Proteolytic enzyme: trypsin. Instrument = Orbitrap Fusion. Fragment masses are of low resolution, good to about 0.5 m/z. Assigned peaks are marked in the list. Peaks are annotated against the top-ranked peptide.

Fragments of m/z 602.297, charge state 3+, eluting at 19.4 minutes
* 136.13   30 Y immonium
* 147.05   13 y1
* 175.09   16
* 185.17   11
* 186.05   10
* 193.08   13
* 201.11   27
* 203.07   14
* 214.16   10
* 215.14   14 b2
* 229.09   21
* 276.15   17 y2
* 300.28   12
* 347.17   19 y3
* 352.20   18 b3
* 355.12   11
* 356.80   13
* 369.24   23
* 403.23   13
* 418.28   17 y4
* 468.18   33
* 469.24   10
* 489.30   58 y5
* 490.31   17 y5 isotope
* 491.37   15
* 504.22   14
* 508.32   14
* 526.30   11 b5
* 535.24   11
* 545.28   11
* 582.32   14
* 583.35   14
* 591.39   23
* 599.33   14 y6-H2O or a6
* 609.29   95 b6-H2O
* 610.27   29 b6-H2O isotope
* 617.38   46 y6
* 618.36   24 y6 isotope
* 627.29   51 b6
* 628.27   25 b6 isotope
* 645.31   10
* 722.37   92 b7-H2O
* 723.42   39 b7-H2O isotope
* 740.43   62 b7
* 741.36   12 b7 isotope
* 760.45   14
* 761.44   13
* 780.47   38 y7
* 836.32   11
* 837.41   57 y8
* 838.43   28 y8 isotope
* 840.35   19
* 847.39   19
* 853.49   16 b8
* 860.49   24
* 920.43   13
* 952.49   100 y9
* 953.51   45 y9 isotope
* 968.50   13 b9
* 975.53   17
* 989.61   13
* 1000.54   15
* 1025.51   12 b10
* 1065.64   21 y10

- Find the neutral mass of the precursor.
  Subtract 1.00728 from the m/z and multiply the result by 3: 1803.869 Da.

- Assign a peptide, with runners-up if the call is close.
  DVHSSTIIDGYQAAAEK, 0.99

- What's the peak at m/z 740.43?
  The peak at m/z 740.43 comes from b7, that is, the first 7 residues (DVHSSTI), charge 1+.